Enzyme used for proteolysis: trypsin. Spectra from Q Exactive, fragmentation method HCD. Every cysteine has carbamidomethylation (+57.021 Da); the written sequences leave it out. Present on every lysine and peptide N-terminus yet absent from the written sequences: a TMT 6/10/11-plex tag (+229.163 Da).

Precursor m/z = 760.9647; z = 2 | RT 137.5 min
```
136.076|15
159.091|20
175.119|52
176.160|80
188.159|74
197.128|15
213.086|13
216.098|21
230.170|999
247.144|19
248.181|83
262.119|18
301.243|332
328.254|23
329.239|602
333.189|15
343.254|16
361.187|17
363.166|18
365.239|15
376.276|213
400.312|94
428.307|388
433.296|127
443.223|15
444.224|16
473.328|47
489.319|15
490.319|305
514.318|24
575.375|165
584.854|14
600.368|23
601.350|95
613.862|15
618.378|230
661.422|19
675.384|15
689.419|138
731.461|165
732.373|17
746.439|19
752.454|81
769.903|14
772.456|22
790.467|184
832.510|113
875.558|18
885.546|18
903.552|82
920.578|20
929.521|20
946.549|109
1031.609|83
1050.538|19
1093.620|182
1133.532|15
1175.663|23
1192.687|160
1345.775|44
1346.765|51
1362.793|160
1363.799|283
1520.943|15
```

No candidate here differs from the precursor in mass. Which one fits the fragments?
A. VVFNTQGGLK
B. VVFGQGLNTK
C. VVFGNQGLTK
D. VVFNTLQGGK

Answer: D

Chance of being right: 99%
Fragment annotation: 216.098: internal NT, 230.170: whole tag, 247.144: internal VF, 262.119: internal FN, 301.243: a_1, 329.239: b_1, 361.187: internal VFN, 363.166: internal FNT, 376.276: y_1, 400.312: a_2, 428.307: b_2, 433.296: y_2, 490.319: y_3, 575.375: b_3, 600.368: y_4-18, 601.350: y_4-17, 618.378: y_4, 661.422: a_4, 689.419: b_4, 731.461: y_5, 752.454: precursor-17(2+), 772.456: b_5-18, 790.467: b_5, 832.510: y_6, 875.558: a_6, 885.546: b_6-18, 903.552: b_6, 929.521: y_7-17, 946.549: y_7, 1031.609: b_7, 1093.620: y_8, 1175.663: y_9-17, 1192.687: y_9